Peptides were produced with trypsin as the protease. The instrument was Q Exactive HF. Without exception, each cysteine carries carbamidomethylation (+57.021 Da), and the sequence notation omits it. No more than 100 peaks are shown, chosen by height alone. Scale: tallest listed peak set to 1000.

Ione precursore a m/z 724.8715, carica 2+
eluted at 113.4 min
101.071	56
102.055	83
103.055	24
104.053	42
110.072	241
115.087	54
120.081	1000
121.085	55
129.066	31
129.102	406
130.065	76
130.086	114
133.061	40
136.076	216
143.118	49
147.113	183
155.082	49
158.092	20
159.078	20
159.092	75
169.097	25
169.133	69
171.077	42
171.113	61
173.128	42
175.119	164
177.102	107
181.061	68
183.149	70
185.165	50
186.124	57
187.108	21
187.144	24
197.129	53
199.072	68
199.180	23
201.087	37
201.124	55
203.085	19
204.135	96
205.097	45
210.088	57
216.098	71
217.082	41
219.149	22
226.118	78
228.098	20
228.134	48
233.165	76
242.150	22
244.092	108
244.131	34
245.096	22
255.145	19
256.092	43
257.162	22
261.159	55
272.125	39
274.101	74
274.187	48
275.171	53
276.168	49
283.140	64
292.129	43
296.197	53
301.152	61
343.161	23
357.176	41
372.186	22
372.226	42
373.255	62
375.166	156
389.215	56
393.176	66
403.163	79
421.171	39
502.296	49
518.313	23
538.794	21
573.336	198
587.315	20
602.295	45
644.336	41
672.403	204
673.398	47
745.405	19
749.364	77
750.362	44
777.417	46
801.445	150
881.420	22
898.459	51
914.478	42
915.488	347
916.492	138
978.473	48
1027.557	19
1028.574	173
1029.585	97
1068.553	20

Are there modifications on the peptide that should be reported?
Nope.

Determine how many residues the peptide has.
The peptide has 13 residues.

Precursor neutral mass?
The calculation (m/z − 1.00728) × 2 returns 1447.728 Da.

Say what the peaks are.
[(120.081, "imm. F"), (915.488, "y8"), (672.403, "y6"), (573.336, "y5"), (1028.574, "y9"), (175.119, "y1"), (801.445, "y7"), (916.492, "y8 iso1"), (1029.585, "y9 iso1"), (102.055, "a1"), (403.163, "b4-H2O"), (274.101, "b3"), (199.072, "b2-H2O"), (393.176, "a4"), (373.255, "y3"), (121.085, "imm. F iso1"), (898.459, "y8-NH3"), (502.296, "y4"), (274.187, "y2"), (256.092, "b3-H2O"), (292.129, "int. SGF"), (217.082, "b2"), (357.176, "int. LNE"), (421.171, "b4"), (343.161, "int. NEV"), (257.162, "y2-NH3"), (158.092, "y1-NH3")]

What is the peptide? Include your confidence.
ESGFLNEVAEVVR
Probability correct: 99%
Likely co-fragmented peptide: KGDVMAFPQGLLHFQINAGK/3 at m/z 724.38, with y1 147.113, b2 186.124, y2 204.135, y3 275.171, b3 301.152, y4 389.215, b6 602.295, b7 749.364, y8 914.478